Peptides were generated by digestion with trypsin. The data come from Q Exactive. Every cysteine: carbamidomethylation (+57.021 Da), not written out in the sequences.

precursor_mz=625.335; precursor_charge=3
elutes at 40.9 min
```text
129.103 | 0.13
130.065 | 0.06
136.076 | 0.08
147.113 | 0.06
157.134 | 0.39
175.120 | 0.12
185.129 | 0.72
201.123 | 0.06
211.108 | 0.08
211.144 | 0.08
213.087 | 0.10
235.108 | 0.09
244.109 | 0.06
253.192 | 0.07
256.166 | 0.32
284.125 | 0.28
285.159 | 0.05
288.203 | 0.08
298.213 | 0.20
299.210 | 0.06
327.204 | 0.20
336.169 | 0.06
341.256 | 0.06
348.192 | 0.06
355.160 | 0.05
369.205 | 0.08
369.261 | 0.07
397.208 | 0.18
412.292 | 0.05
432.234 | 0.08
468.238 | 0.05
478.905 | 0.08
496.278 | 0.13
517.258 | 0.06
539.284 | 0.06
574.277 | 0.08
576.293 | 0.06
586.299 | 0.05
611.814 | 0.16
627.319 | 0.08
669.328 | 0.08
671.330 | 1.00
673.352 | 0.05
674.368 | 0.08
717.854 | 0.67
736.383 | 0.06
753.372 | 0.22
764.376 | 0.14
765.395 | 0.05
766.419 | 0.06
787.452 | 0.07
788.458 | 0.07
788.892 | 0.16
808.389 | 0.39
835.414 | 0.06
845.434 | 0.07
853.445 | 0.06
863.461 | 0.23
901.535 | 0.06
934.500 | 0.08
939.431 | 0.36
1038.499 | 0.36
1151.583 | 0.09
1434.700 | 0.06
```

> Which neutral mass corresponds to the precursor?
Applying (m/z − 1.00728) × 3 yields 1872.983 Da.

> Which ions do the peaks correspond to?
* 175.120 = y1 +R
* 517.258 = y4 +PMN
* 574.277 = y5 +G
* 671.330 = y6 +P
* 336.169 = y6++
* 808.389 = y7 +H
* 939.431 = y8 +M
* 1038.499 = y9 +V
* 1151.583 = y10 +I
* 576.293 = y10++
* 611.814 = y11++ +A
* 669.328 = y12++ +D
* 1434.700 = y13 +P
* 717.854 = y13++
* 753.372 = y14++ +A
* 788.892 = y15++ +A
* 845.434 = y16++ +L
* 185.129 = b2 +LA
* 298.213 = b3 +L
* 157.134 = a2
* 213.087 = int PD
* 256.166 = int ALA
* 284.125 = int APD
* 327.204 = int ALAA
* 355.160 = int AAPD
* 397.208 = int PDAI
* 496.278 = int PDAIV
* 627.319 = int PDAIVM

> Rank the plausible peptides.
LALAAPDAIVMHPGPMNR, 0.99

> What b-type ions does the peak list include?
b2 and b3.